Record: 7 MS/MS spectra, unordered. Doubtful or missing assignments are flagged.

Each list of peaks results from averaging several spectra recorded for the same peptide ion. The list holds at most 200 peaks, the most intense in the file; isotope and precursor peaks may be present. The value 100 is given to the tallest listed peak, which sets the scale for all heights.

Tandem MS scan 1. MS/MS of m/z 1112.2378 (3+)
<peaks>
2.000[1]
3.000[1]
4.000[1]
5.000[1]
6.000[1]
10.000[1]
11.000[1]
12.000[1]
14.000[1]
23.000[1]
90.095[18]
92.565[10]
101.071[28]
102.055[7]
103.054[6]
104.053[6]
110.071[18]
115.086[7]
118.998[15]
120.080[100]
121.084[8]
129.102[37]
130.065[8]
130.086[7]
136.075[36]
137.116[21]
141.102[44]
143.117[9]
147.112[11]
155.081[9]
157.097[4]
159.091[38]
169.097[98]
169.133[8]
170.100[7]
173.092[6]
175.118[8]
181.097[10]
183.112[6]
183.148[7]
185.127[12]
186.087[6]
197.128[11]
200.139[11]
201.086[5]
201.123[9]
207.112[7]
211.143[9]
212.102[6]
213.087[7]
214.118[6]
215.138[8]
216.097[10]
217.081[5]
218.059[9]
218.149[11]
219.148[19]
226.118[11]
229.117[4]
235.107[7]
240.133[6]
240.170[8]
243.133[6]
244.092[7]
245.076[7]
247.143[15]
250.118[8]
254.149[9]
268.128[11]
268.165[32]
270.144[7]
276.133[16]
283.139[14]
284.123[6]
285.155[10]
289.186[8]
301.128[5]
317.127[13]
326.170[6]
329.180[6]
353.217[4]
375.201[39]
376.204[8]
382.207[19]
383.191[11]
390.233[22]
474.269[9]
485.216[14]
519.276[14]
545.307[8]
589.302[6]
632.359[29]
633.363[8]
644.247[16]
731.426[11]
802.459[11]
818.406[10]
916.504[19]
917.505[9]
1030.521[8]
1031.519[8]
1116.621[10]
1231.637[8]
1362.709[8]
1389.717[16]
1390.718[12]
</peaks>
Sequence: VFQVAKENNFALPAVN(deam)CVGTDSINAVLETAAK (75%); VFQVAKEN(deam)NFALPAVNCVGTDSINAVLETAAK (10%); VFQVAKENN(deam)FALPAVNCVGTDSINAVLETAAK (10%)
The site of the modification is ambiguous.
Annotation for the leading candidate: immonium Q 101.071, immonium E 102.055, immonium F 120.080, immonium F 13C 121.084, y1-H2O 129.102, y1-NH3 130.086, y1 147.112, y2-H2O 200.139, y2-NH3 201.123, y2 218.149, a2 219.148, b2 247.143, PAV internal 268.165, NAV internal 285.155, y3 289.186, AKE internal 329.180, ALPA internal 353.217, b3 375.201, b3 13C 376.204, PAVN(deam) internal 383.191, y4 390.233, b4 474.269, y5 519.276, b5 545.307, b10^2 589.302, y6 632.359, y6 13C 633.363, y7 731.426, b9 1030.521, b9 13C 1031.519, y11 1116.621, y12 1231.637, y14 1389.717, y14 13C 1390.718

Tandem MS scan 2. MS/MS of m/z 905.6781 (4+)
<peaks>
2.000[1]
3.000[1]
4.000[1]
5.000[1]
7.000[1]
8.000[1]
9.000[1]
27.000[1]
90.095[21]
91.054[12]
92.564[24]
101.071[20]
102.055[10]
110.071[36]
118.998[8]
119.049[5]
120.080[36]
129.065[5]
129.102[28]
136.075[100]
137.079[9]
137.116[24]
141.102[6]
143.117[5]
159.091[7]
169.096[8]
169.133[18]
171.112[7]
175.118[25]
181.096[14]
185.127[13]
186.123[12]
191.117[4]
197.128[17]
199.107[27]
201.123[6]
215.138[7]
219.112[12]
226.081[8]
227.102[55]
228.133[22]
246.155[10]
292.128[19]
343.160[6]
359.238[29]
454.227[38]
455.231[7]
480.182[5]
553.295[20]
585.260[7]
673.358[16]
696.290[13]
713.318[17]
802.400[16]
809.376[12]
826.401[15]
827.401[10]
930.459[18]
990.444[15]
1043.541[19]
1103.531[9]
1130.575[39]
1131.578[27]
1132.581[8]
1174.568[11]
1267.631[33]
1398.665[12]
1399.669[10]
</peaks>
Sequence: VQDQNQIPELNVYQCGTYQMHSLQEAQDIAR (99%)
Share of listed intensity explained: 69%
Annotation: immonium Q 101.071, immonium E 102.055, immonium H 110.071, immonium Y 136.075, immonium Y 13C 137.079, y1 175.118, IA internal 185.127, PE-CO internal 199.107, SL internal 201.123, PE internal 227.102, b2 228.133, y2 246.155, YQ internal 292.128, b3 343.160, y3 359.238, PELN internal 454.227, PELN internal 13C 455.231, PELNV internal 553.295, b5 585.260, y6 673.358, b6-NH3 696.290, b6 713.318, y7 802.400, b7-NH3 809.376, b7 826.401, b7 13C 827.401, y8 930.459, y9 1043.541, y10 1130.575, y10 13C 1131.578, y10 13C2 1132.581, y11 1267.631, y12 1398.665, y12 13C 1399.669

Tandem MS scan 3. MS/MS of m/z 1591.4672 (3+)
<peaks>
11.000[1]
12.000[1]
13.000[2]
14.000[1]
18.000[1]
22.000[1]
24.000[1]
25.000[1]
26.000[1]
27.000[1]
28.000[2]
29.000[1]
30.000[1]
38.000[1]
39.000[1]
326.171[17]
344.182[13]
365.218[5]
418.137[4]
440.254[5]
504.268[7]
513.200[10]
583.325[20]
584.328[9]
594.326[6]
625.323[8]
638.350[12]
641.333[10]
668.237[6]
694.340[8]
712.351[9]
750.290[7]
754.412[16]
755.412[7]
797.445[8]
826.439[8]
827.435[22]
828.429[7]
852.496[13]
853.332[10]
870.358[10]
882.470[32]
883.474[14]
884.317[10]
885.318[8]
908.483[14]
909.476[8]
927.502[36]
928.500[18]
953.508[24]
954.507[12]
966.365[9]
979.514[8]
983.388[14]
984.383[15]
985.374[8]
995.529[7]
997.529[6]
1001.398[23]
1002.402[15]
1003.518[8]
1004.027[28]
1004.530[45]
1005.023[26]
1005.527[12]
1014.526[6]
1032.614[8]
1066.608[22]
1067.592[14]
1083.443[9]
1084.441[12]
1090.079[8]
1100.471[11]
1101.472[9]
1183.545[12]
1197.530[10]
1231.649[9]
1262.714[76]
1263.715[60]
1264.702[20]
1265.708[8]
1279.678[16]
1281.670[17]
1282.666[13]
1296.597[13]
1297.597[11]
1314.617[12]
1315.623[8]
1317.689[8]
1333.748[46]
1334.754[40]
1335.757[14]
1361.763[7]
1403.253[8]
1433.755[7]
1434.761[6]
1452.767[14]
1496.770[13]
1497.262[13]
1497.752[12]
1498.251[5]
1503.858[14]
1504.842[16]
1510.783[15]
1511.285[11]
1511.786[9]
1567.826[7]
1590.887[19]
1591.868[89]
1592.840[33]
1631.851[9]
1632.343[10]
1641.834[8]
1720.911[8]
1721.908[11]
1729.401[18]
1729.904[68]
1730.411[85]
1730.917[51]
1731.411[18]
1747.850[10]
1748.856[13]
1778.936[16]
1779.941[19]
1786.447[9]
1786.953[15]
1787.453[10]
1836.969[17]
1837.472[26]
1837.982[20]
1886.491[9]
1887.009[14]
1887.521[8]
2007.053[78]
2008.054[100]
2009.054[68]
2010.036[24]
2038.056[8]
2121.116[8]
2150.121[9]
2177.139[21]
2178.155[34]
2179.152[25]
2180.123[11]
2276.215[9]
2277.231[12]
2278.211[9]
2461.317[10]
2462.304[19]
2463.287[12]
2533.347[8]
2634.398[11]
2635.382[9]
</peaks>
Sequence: VSFSYDGNMVTLPVEISEGLTAGQ(deam)VGLPMGMSGIAPVLAGAHLEDLK (99%)
Share of listed intensity explained: 69%
Annotation: PVE internal 326.171, DGNM internal 418.137, y4 504.268, FSYD internal 513.200, y11^2 583.325, y6 754.412, y6 13C 755.412, b8-NH3 853.332, b8 870.358, y8 882.470, y8 13C 883.474, y9 953.508, y9 13C 954.507, b9-H2O 983.388, b9-NH3 984.383, b9-NH3 13C 985.374, y20-NH3^2 995.529, b9 1001.398, b9 13C 1002.402, y20^2 1004.027, y20^2 13C 1004.530, y20^2 13C2 1005.023, y20^2 13C3 1005.527, y10 1066.608, b10-NH3 1083.443, b10-NH3 13C 1084.441, b10 1100.471, b10 13C 1101.472, y25^2 1231.649, y12 1262.714, y12 13C 1263.715, y12 13C2 1264.702, y12 13C3 1265.708, b12-H2O 1296.597, b12-H2O 13C 1297.597, b12 1314.617, b12 13C 1315.623, y27^2 1317.689, y13 1333.748, y13 13C 1334.754, y13 13C2 1335.757, y15 1503.858, y15 13C 1504.842, y33^2 1631.851, y33^2 13C 1632.343, y35-H2O^2 1720.911, y17 1721.908, y35^2 1729.904, y35^2 13C 1730.411, y35^2 13C2 1730.917, y35^2 13C3 1731.411, y18 1778.936, y18 13C 1779.941, y36^2 1786.447, y36^2 13C 1786.953, y36^2 13C2 1787.453, y37^2 1836.969, y37^2 13C 1837.472, y37^2 13C2 1837.982, y38^2 1886.491, y38^2 13C 1887.009, y38^2 13C2 1887.521, y20 2007.053, y20 13C 2008.054, y20 13C2 2009.054, y20 13C3 2010.036, y22 2177.139, y22 13C 2178.155, y22 13C2 2179.152, y22 13C3 2180.123, y23 2276.215, y23 13C 2277.231, y23 13C2 2278.211, y25 2462.304, y25 13C 2463.287, y26 2533.347, y27 2634.398, y27 13C 2635.382

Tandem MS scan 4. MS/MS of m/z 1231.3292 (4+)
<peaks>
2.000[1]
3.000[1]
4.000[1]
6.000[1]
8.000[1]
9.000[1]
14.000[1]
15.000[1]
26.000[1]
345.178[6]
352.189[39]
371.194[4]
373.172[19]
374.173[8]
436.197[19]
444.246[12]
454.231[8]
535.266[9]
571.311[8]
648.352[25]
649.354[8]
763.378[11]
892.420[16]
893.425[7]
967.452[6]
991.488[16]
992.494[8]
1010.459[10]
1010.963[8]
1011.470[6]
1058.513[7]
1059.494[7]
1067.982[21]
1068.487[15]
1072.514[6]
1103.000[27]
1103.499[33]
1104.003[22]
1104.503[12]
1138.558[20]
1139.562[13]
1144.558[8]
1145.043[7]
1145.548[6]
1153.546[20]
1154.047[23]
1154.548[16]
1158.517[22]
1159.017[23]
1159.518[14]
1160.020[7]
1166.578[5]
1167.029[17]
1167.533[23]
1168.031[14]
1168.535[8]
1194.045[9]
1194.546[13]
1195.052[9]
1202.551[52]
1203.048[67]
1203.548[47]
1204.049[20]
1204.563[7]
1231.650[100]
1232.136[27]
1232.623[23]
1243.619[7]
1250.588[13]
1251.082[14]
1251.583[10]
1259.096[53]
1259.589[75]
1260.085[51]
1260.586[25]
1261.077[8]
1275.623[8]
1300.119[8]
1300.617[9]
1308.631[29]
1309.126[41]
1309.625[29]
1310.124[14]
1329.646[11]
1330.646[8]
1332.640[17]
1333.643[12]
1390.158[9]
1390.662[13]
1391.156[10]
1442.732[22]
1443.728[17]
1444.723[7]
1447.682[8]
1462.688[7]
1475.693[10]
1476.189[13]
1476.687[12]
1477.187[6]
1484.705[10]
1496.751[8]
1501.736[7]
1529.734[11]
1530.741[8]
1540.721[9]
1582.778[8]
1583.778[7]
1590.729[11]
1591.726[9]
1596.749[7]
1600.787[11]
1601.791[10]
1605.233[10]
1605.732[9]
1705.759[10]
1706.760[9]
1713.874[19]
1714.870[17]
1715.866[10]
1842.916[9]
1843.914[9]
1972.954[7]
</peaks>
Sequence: VTDGVVTDEIHYLSAIEEGN(deam)YVIAQANSNLDEEGHFVEDLVTC(cam)R (99%)
Share of listed intensity explained: 76%
Annotation: a4 345.178, DGVV internal 371.194, b4 373.172, b4 13C 374.173, y3 436.197, b5-H2O 454.231, y4 535.266, b6 571.311, y5 648.352, y5 13C 649.354, y6 763.378, y7 892.420, y7 13C 893.425, y8 991.488, y8 13C 992.494, y17^2 1010.459, y17^2 13C 1010.963, y17^2 13C2 1011.470, b20^2 1072.514, y19^2 1103.000, y19^2 13C 1103.499, y19^2 13C2 1104.003, y19^2 13C3 1104.503, y9 1138.558, y9 13C 1139.562, b21-H2O^2 1145.043, b21-H2O^2 13C 1145.548, y20-NH3^2 1158.517, y20-NH3^2 13C 1159.017, y20-NH3^2 13C2 1159.518, y20-NH3^2 13C3 1160.020, b11 1166.578, y20^2 1167.029, y20^2 13C 1167.533, y20^2 13C2 1168.031, y20^2 13C3 1168.535, y21-NH3^2 1194.045, y21-NH3^2 13C 1194.546, y21-NH3^2 13C2 1195.052, y21^2 1202.551, y21^2 13C 1203.048, y21^2 13C2 1203.548, y21^2 13C3 1204.049, y22-NH3^2 1250.588, y22-NH3^2 13C 1251.082, y22-NH3^2 13C2 1251.583, y22^2 1259.096, y22^2 13C 1259.589, y22^2 13C2 1260.085, y22^2 13C3 1260.586, y10 1275.623, y23-NH3^2 1300.119, y23-NH3^2 13C 1300.617, y23^2 1308.631, y23^2 13C 1309.126, y23^2 13C2 1309.625, y23^2 13C3 1310.124, b12 1329.646, b12 13C 1330.646, y11 1332.640, y11 13C 1333.643, y24^2 1390.158, y24^2 13C 1390.662, y24^2 13C2 1391.156, b13 1442.732, b13 13C 1443.728, b13 13C2 1444.723, y25^2 1447.682, b14 1529.734, b14 13C 1530.741, y27^2 1540.721, b15-H2O 1582.778, b15-H2O 13C 1583.778, y13 1590.729, y13 13C 1591.726, b15 1600.787, b15 13C 1601.791, y28^2 1605.233, y28^2 13C 1605.732, y14 1705.759, y14 13C 1706.760, b16 1713.874, b16 13C 1714.870, b16 13C2 1715.866, b17 1842.916, b17 13C 1843.914

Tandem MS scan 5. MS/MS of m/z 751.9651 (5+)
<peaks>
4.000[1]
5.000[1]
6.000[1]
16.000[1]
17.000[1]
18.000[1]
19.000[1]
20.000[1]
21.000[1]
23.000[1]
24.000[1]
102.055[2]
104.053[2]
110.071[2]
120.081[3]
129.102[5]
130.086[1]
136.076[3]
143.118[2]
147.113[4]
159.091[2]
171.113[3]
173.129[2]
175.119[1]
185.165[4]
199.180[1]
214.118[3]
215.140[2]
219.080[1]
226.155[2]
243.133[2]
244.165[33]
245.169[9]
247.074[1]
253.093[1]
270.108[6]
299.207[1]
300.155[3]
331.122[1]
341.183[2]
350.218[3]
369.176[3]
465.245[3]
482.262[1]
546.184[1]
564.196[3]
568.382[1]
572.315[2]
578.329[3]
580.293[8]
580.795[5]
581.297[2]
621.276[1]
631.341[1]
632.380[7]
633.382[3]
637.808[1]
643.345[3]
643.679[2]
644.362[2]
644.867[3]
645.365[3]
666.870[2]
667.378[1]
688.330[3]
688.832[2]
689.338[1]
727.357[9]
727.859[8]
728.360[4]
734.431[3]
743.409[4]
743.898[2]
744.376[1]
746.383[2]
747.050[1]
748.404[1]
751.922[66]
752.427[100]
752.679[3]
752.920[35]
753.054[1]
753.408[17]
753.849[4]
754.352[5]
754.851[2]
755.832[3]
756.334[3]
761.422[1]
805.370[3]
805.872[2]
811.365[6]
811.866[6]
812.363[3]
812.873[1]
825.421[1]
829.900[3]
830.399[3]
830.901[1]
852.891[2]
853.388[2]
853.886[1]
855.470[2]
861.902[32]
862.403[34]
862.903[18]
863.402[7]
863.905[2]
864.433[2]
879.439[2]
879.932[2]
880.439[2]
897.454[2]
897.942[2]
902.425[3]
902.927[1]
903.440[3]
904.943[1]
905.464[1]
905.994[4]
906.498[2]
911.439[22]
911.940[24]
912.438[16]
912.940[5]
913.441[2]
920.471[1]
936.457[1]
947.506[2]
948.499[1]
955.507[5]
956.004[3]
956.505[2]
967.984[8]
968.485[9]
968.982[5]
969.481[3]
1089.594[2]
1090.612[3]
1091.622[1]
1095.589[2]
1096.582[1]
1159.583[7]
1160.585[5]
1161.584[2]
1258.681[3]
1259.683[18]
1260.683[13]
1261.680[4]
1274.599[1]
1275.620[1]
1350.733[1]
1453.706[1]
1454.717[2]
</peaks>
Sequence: VIHDISEM(ox)NRIEPGDVLVTDMTDPDWEPIM(ox)KK (99%)
Share of listed intensity explained: 47%
Annotation: immonium E 102.055, immonium M 104.053, immonium H 110.071, y1-H2O 129.102, y1-NH3 130.086, y1 147.113, immonium W 159.091, a2 185.165, IE-CO internal 215.140, DM-CO internal 219.080, IE internal 243.133, DM internal 247.074, HD internal 253.093, PGD internal 270.108, b3 350.218, PGDV internal 369.176, b4 465.245, PGDVL internal 482.262, y5-CH4SO 568.382, b5 578.329, y9^2 580.293, y9^2 13C 580.795, y9^2 13C2 581.297, y5 632.380, y5 13C 633.382, y10^2 637.808, y11^2 688.330, y11^2 13C 688.832, y11^2 13C2 689.338, b12^2 727.357, b12^2 13C 727.859, b12^2 13C2 728.360, y6-H2O 743.409, y12^2 753.849, y12^2 13C 754.352, y12^2 13C2 754.851, y6 761.422, y13^2 811.365, y13^2 13C 811.866, y13^2 13C2 812.363, y13^2 13C3 812.873, b15-NH3^2 853.388, b15-NH3^2 13C 853.886, b15^2 861.902, b15^2 13C 862.403, b15^2 13C2 862.903, b15^2 13C3 863.402, b16^2 911.439, b16^2 13C 911.940, b16^2 13C2 912.438, b16^2 13C3 912.940, y7 947.506, y7 13C 948.499, b17^2 967.984, b17^2 13C 968.485, b17^2 13C2 968.982, b17^2 13C3 969.481, y9-CH4SO 1095.589, y9-CH4SO 13C 1096.582, y9 1159.583, y9 13C 1160.585, y9 13C2 1161.584, b11-CH4SO 1260.683, b11-CH4SO 13C 1261.680, y10 1274.599, y10 13C 1275.620, b12 1453.706, b12 13C 1454.717

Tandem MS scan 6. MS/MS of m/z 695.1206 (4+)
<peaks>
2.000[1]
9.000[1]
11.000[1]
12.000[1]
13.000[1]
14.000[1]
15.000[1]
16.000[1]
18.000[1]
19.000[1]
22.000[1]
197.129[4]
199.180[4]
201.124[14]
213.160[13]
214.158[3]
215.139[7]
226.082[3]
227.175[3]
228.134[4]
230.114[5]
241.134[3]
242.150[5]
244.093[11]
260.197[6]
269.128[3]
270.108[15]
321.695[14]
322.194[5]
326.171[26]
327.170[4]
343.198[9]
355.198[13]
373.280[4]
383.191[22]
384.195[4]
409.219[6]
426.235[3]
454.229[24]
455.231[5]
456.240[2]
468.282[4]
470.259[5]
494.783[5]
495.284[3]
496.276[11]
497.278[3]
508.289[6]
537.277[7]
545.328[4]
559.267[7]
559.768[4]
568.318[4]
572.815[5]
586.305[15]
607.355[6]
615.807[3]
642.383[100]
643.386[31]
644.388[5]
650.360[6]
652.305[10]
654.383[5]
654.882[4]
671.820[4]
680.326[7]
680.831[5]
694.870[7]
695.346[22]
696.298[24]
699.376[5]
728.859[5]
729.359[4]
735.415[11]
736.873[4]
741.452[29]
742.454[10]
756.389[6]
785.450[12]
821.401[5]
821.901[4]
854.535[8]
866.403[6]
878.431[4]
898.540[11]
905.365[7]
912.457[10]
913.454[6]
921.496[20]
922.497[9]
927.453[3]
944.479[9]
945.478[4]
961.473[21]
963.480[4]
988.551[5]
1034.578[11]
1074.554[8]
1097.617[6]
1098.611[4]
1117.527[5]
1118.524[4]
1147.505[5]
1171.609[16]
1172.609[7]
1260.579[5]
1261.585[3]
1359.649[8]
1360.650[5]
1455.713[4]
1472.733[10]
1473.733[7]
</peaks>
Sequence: VIN(deam)DKGEN(deam)GWLEIPIDQLVPGDIIK (90%)
Share of listed intensity explained: 41%
Annotation: b2 213.160, y2 260.197, PGD internal 270.108, y6^2 321.695, y6^2 13C 322.194, PID internal 326.171, PID internal 13C 327.170, y3 373.280, PGDI internal 383.191, PGDI internal 13C 384.195, PIDQ internal 454.229, PIDQ internal 13C 455.231, DQLV internal 456.240, IDQL internal 470.259, PGDII internal 496.276, PGDII internal 13C 497.278, y5 545.328, y6 642.383, y6 13C 643.386, y6 13C2 644.388, y12^2 654.383, y12^2 13C 654.882, y7 741.452, y7 13C 742.454, y8 854.535, y10 1097.617, y10 13C 1098.611

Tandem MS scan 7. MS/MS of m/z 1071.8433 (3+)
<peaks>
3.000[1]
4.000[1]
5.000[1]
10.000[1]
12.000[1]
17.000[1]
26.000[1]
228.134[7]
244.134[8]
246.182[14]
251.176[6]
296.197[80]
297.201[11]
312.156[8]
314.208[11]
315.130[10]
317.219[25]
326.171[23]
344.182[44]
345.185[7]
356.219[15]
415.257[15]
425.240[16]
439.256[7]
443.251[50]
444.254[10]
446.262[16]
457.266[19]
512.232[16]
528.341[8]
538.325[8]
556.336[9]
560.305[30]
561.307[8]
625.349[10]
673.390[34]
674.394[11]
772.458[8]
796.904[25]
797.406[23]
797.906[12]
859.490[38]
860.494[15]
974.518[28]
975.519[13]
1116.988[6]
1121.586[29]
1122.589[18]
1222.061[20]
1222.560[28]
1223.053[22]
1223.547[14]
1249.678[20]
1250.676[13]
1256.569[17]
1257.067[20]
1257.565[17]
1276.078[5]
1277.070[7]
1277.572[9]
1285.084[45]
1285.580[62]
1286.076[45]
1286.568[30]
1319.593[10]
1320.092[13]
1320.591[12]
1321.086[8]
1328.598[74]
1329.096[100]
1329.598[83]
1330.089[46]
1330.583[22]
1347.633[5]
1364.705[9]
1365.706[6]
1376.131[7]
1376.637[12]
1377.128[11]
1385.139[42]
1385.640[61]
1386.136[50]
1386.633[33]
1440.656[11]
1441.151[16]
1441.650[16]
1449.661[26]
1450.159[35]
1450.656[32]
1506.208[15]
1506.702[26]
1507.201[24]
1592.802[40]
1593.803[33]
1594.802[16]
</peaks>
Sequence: VTLELSGCPIDADGFCPMDKFDSVLNEAVK (99%)
Share of listed intensity explained: 47%
Annotation: LN internal 228.134, DK internal 244.134, y2 246.182, b3-H2O 296.197, b3-H2O 13C 297.201, b3 314.208, NEA internal 315.130, y3 317.219, PID internal 326.171, TLE internal 344.182, TLE internal 13C 345.185, LEL internal 356.219, a4 415.257, b4-H2O 425.240, b4 443.251, b4 13C 444.254, y4 446.262, TLEL internal 457.266, PIDAD internal 512.232, a5 528.341, b5-H2O 538.325, b5 556.336, y5 560.305, y5 13C 561.307, y11^2 625.349, y6 673.390, y6 13C 674.394, y7 772.458, y14^2 796.904, y14^2 13C 797.406, y14^2 13C2 797.906, y8 859.490, y8 13C 860.494, y9 974.518, y9 13C 975.519, y10 1121.586, y10 13C 1122.589, y11 1249.678, y11 13C 1250.676, y24-H2O^2 1277.070, y24-H2O^2 13C 1277.572, y12 1364.705, y12 13C 1365.706, b26-NH3^2 1376.131, b26-NH3^2 13C 1376.637, b26-NH3^2 13C2 1377.128, b27-NH3^2 1440.656, b27-NH3^2 13C 1441.151, b27-NH3^2 13C2 1441.650, y14 1592.802, y14 13C 1593.803, y14 13C2 1594.802

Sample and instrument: Sample species: Escherichia coli. Frag. method: HCD.